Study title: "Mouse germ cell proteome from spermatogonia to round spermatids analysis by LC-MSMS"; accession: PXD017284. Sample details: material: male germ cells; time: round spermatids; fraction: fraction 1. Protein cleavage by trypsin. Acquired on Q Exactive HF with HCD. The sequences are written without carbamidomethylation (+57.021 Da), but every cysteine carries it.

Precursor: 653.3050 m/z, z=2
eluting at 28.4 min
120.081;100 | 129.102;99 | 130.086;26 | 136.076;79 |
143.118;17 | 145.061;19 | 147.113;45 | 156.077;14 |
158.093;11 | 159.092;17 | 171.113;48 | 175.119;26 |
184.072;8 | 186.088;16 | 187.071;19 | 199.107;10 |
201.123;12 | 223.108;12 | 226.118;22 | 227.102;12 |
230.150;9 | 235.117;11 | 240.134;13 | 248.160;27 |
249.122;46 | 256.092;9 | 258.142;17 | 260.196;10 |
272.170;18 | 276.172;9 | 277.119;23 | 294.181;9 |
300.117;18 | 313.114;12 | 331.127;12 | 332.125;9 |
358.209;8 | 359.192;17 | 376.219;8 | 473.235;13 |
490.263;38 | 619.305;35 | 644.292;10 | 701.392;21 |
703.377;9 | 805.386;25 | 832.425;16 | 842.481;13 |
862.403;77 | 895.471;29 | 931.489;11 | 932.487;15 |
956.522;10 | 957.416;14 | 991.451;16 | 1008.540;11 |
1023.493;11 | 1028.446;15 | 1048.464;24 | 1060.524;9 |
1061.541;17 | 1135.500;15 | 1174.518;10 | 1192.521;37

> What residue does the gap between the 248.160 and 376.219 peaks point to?
Here the gap is 128.059, a match for glutamine (Q) with its residue mass of 128.059.

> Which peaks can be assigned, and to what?
y1 +K	147.113
y2 +T	248.160
y3 +Q	376.219
y4 +N	490.263
y5 +E	619.305
y6 +W	805.386
y7 +G	862.403
y8 +E	991.451
y9 +G	1048.464
y10 +S	1135.500
y11 +G	1192.521
b2 +LG	171.113
b3 +S	258.142
y1-H2O	129.102
y1-NH3	130.086
y3-H2O	358.209
y3-NH3	359.192
y4-NH3	473.235
y11-H2O	1174.518
b3-H2O	240.134
a2	143.118
a3	230.150
internal-GSGE	331.127
immonium W	159.092

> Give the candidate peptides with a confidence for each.
1) LGSGEGWENQTK	0.99